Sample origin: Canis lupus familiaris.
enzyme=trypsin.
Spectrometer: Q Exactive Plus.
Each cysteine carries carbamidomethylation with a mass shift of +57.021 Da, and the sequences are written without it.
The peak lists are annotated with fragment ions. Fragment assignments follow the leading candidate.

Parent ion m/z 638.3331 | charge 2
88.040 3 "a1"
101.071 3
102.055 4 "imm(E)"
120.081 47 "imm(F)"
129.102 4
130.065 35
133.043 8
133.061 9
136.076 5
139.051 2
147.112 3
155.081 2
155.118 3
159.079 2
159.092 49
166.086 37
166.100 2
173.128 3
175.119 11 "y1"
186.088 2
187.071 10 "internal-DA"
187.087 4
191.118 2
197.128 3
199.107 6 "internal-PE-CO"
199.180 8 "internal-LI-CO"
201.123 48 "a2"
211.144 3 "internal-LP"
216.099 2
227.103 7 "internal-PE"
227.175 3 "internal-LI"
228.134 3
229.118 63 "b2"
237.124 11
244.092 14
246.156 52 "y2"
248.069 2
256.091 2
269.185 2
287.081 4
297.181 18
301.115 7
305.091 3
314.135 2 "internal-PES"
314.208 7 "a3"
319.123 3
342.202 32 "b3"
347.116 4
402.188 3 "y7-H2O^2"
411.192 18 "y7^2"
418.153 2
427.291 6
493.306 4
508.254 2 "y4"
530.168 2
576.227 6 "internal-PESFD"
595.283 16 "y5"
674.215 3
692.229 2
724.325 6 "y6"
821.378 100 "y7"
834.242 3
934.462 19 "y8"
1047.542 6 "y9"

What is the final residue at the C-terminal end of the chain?
Arginine, symbol R.

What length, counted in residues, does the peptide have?
Its length is 11 residues.

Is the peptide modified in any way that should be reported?
Yes. Modification entry: deamidation on N1.

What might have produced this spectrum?
- N[+0.9840]LILPESFDAR	98%

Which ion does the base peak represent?
You are looking at y7 at m/z 821.378, which corresponds to the last 7 residues (PESFDAR), charge 1+.